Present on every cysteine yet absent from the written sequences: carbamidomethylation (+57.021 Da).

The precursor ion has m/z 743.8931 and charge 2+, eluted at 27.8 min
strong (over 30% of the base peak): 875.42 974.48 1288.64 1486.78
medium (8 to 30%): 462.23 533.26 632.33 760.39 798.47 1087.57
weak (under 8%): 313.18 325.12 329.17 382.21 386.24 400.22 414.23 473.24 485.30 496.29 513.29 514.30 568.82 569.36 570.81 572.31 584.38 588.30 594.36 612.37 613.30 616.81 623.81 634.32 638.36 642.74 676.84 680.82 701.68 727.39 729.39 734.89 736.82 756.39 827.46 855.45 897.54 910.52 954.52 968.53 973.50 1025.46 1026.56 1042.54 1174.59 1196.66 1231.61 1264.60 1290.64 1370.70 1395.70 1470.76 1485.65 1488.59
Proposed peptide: VVGGSIVDQVAGETR
Confidence in the match: very strong
PTMs: none; Calculated monoisotopic mass: 1485.7787 Da; Bond coverage: 10 of 14; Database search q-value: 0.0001; Taxon: Periconia digitata; Observed mass: 1485.772 Da; Specificity: one end was not made by the enzyme; Residues the ladder does not order: G12-R15
Identified fragments: precursor at 1486.78, y13 at 1288.64, y9 at 974.48, y8 at 875.42, y5 at 533.26, y4 at 462.23, y6 at 632.33, y10 at 1087.57, y7 at 760.39, precursor-H2O++ at 734.89, b4 at 313.18, b7 at 612.37, b10 at 954.52, y12 at 1231.61, a9 at 827.46, y11 at 1174.59, b8 at 727.39, b5 at 400.22, y14-NH3 at 1370.70, b6 at 513.29, b9 at 855.45, a6 at 485.30, b7-H2O at 594.36, b5-H2O at 382.21

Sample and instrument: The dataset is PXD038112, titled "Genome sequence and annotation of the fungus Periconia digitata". Organism: Periconia digitata. Conditions of this sample: strain: Y3 (CNCM I-4278); material: mycelium. Cleaved with trypsin. The instrument was timsTOF Pro.